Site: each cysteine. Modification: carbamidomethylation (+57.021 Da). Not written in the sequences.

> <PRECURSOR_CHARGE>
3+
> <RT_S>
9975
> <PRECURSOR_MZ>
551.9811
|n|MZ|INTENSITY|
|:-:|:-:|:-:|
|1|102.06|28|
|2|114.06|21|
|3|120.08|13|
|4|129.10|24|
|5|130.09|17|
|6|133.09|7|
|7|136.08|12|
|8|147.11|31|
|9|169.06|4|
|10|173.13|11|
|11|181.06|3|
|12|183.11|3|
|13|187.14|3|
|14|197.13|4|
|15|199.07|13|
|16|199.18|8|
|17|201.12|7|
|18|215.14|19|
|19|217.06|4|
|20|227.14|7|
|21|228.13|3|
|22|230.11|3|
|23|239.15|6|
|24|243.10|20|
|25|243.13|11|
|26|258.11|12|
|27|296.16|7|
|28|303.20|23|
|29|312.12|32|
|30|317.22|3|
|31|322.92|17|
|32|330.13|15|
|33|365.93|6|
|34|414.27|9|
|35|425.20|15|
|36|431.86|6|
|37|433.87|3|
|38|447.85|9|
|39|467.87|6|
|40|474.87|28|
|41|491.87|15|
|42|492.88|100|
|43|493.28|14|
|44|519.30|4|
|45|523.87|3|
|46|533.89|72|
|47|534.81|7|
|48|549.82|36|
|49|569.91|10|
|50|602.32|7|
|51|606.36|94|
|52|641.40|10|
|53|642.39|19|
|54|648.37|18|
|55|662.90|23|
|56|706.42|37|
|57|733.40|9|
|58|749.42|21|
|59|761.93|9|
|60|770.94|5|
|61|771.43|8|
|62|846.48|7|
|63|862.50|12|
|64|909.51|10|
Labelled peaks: 606.36 y11²⁺, 706.42 y13²⁺, 549.82 y10²⁺, 312.12 b3-H2O, 147.11 y1, 102.06 E immonium, 129.10 y1-H2O, 303.20 y3, 662.90 y12²⁺, 114.06 b1, 243.10 b2, 130.09 y1-NH3, 425.20 b4-H2O, 330.13 b3, 493.28 y9²⁺, 761.93 y14-H2O²⁺, 602.32 y6, 770.94 y14²⁺
Best hit: [Acetyl]-AESIIIRVQSPDGVK
Certainty: 0.99
Modifications: acetylation on the N-terminus
Chemical formula: C72H124N20O24
Calculated monoisotopic mass: 1652.9097 Da
Precursor error: +7.1 ppm
Explained intensity: 44%
Protein: Nuclear protein localization protein 4 homolog (NPLOC4, Q8TAT6)
Species: Homo sapiens
Observed mass: 1652.921 Da
Residues the ladder does not order: R7-Q9, S10-D12, G13-V14

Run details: Sample: Homo sapiens. Sample details: material: colorectal tissue, microdissected cells (FFPE); clinical group: adenoma. Digestion of the proteins employed trypsin. Fragmentation technique: HCD.